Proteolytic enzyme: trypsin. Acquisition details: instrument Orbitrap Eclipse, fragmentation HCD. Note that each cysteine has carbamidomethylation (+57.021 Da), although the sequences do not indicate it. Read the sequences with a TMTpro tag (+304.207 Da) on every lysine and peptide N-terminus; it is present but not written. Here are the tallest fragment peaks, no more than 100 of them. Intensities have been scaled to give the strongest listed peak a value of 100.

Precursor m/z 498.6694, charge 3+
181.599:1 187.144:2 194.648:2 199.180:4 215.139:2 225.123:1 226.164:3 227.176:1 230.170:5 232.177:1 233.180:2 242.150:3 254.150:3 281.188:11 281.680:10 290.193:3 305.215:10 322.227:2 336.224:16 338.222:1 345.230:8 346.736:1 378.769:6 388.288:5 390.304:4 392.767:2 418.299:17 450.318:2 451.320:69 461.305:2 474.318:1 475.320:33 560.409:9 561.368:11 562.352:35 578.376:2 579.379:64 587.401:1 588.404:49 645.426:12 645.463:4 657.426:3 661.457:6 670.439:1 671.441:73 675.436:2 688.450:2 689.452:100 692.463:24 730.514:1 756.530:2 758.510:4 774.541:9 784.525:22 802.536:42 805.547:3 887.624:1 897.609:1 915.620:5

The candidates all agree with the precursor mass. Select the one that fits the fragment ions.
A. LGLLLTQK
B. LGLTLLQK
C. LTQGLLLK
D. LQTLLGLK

B, sequence LGLTLLQK.

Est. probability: 99%
Fragment ions: 187.144 is internal LT-CO | 199.180 is internal LL-CO | 215.139 is internal LT | 226.164 is y1++ | 227.176 is internal LL | 242.150 is internal LQ | 281.680 is y2-NH3++ | 290.193 is y2++ | 305.215 is intact tag | 338.222 is y3-NH3++ | 346.736 is y3++ | 390.304 is a1+ | 418.299 is b1+ | 451.320 is y1+ | 475.320 is b2+ | 560.409 is a3+ | 561.368 is y2-H2O+ | 562.352 is y2-NH3+ | 579.379 is y2+ | 588.404 is b3+ | 661.457 is a4+ | 671.441 is b4-H2O+ | 675.436 is y3-NH3+ | 689.452 is b4+ | 692.463 is y3+ | 774.541 is a5+ | 784.525 is b5-H2O+ | 802.536 is b5+ | 805.547 is y4+ | 887.624 is a6+ | 897.609 is b6-H2O+ | 915.620 is b6+